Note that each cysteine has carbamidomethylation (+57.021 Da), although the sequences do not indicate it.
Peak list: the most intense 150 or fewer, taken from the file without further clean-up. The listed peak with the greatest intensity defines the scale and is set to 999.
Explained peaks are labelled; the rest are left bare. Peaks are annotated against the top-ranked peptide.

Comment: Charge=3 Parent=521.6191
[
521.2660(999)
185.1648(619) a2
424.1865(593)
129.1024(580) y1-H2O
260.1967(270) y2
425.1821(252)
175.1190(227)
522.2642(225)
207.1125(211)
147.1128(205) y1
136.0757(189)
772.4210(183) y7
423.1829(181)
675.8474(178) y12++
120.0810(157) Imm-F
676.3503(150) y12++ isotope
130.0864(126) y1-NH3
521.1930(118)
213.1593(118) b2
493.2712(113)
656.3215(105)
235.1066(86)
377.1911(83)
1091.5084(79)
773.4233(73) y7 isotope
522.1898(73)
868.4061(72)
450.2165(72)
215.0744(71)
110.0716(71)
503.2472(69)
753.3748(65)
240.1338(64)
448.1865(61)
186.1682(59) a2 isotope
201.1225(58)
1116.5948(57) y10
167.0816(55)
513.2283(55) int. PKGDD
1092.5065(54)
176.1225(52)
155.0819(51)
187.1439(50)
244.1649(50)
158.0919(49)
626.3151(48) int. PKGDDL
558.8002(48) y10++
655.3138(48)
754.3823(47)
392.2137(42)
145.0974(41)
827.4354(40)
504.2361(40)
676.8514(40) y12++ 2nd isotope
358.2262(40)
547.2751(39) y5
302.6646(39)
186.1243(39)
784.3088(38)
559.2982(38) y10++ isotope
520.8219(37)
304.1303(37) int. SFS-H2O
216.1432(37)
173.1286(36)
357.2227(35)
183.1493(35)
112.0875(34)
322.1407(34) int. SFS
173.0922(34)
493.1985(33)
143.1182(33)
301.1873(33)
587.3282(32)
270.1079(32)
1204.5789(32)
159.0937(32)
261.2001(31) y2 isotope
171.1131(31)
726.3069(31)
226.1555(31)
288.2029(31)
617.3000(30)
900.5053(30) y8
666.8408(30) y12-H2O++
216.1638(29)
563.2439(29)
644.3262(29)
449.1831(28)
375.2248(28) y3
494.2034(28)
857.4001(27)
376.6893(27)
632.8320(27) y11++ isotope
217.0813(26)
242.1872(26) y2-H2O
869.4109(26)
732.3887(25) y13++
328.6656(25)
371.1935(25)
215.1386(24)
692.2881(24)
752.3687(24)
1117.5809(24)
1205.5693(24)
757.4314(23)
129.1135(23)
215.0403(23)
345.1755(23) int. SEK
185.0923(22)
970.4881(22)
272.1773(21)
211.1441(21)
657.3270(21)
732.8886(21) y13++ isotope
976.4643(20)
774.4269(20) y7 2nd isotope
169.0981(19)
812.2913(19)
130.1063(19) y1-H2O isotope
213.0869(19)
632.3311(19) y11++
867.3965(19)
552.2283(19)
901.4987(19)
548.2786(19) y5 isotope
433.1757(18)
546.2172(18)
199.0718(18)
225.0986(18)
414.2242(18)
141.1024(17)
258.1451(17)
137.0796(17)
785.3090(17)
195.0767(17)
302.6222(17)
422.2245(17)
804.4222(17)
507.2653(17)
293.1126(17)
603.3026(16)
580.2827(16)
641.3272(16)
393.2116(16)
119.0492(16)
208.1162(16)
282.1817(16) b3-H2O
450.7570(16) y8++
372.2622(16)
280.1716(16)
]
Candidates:
#1 VISFSEKPKGDDLK | 95%
Precursor error: +0.2 ppm; Matched intensity: 34%; Organism: Brachypodium distachyon; Measured neutral mass: 1561.835 Da; Order not shown by the fragments: S5-E6, P8-K9, G10-D11

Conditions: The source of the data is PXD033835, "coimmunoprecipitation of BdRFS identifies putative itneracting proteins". The specimen is from Brachypodium distachyon. Conditions of this sample: material: leaf; health: healthy; extract: co-immunoprecipitation eluate, in-gel trypsin digest. The protein sample was treated with trypsin for digestion. Mass spectrometer Q Exactive HF, fragmentation HCD.